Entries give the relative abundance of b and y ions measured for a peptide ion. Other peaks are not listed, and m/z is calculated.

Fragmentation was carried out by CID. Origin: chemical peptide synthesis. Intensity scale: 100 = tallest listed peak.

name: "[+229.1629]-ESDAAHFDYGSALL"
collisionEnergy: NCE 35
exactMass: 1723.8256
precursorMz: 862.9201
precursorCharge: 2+
mz: [494.240, 551.754, 561.272, 623.340, 632.309, 633.285, 640.301, 661.796, 703.346, 705.312, 738.367, 740.831, 797.373, 840.405, 885.435, 987.473, 1022.494, 1093.531, 1102.500, 1164.568, 1265.564, 1322.585]
intensity: [5, 24, 12, 3, 5, 25, 1, 30, 15, 31, 1, 81, 100, 22, 1, 10, 5, 1, 15, 5, 4, 1]
assignment: ["b7^2", "b8^2", "b3", "y6", "b4", "b9^2", "y12^2", "b10^2", "b5", "b11^2", "y7", "b12^2", "b13^2", "b6", "y8", "b7", "y9", "y10", "b8", "y11", "b9", "b10"]

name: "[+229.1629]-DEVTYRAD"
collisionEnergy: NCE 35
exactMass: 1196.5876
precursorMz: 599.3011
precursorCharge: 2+
mz: [205.082, 345.197, 361.183, 474.240, 497.264, 524.246, 532.782, 573.308, 625.294, 674.356, 724.362, 837.419, 853.405]
intensity: [2, 15, 2, 15, 100, 11, 35, 13, 4, 19, 14, 10, 17]
assignment: ["y2", "b1", "y3", "b2", "b6^2", "y4", "b7^2", "b3", "y5", "b4", "y6", "b5", "y7"]

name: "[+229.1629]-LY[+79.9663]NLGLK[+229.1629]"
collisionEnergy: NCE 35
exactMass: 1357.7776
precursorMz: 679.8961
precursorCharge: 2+
mz: [330.236, 343.254, 376.276, 489.360, 508.773, 546.381, 586.284, 659.465, 700.327, 773.508, 813.411, 870.432, 983.516, 1016.538]
intensity: [1, 29, 87, 34, 1, 100, 20, 39, 37, 31, 59, 40, 78, 37]
assignment: ["y4^2", "b1", "y1", "y2", "y6^2", "y3", "b2", "y4", "b3", "y5", "b4", "b5", "b6", "y6"]

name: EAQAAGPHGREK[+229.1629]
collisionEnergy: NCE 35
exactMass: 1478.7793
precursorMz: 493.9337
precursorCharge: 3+
mz: [201.087, 329.146, 331.213, 359.724, 376.276, 381.680, 400.183, 410.191, 428.254, 471.220, 476.780, 505.318, 528.241, 540.809, 552.763, 576.328, 625.294, 640.357, 661.419, 675.876, 762.353]
intensity: [3, 12, 3, 25, 5, 22, 8, 1, 8, 19, 34, 93, 3, 93, 12, 100, 3, 33, 3, 4, 3]
assignment: ["b2", "b3", "y3^2", "y4^2", "y1", "b8^2", "b4", "b9^2", "y5^2", "b5", "y6^2", "y2", "b6", "y8^2", "b11^2", "y9^2", "b7", "y10^2", "y3", "y11^2", "b8"]

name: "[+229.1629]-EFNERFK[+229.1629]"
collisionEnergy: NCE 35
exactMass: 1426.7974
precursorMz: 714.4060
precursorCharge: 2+
mz: [359.213, 376.276, 453.238, 461.769, 506.281, 523.344, 526.772, 535.303, 620.324, 679.445, 749.367, 808.488, 905.468, 922.531, 1052.536, 1069.599]
intensity: [17, 15, 7, 3, 7, 26, 3, 100, 12, 42, 35, 6, 17, 8, 11, 22]
assignment: ["b1", "y1", "b5^2", "y5^2", "b2", "y2", "b6^2", "y6^2", "b3", "y3", "b4", "y4", "b5", "y5", "b6", "y6"]

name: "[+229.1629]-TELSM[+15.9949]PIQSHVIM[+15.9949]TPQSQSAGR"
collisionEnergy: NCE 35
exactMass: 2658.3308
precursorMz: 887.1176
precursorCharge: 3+
mz: [460.260, 518.268, 660.377, 685.353, 714.357, 734.887, 791.429, 807.412, 821.902, 830.411, 864.947, 931.459, 1000.488, 1017.549, 1028.026, 1078.495, 1100.546, 1135.572, 1145.607, 1191.579, 1214.606, 1232.639, 1243.117, 1290.647]
intensity: [9, 9, 18, 82, 18, 100, 55, 27, 9, 100, 82, 55, 9, 9, 9, 55, 9, 9, 18, 100, 18, 18, 9, 27]
assignment: ["b2", "y5", "b4", "b10^2", "y13^2", "b11^2", "b12^2", "b5", "y15^2", "y8", "b13^2", "y9", "y18^2", "b7", "b16^2", "y10", "y20^2", "b18^2", "b8", "y11", "b20^2", "b9", "b21^2", "y12"]